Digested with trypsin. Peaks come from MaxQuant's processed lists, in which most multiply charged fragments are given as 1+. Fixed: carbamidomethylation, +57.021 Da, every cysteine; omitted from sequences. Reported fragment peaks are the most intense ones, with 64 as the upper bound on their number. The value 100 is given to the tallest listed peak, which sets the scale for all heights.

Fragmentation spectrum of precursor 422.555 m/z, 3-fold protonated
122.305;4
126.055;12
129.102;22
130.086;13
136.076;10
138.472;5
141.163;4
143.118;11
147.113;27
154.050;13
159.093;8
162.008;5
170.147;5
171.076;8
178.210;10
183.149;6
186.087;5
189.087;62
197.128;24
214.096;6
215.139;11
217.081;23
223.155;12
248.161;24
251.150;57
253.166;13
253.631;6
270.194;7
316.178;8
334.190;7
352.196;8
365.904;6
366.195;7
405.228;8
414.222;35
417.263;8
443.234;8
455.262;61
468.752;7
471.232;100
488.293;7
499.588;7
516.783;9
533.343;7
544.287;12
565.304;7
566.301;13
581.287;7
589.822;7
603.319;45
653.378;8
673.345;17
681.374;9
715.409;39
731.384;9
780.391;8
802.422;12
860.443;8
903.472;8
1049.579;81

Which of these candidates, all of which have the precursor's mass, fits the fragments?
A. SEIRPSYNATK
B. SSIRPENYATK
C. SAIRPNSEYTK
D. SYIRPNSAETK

Selected: A, SEIRPSYNATK. b and y ions matched to peaks: 7 for A, 3 for B, 3 for C and 5 for D.

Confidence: very strong
Interpreted peaks:
- y1-H2O, 129.102
- y1-NH3, 130.086
- Imm-Y, 136.076
- y1, 147.113
- a2, 189.087
- b2, 217.081
- y2, 248.161
- y8²⁺, 468.752
- y9-NH3²⁺, 516.783
- b5-H2O, 565.304
- b5-NH3, 566.301
- y10²⁺, 589.822
- y7, 780.391
- y9, 1049.579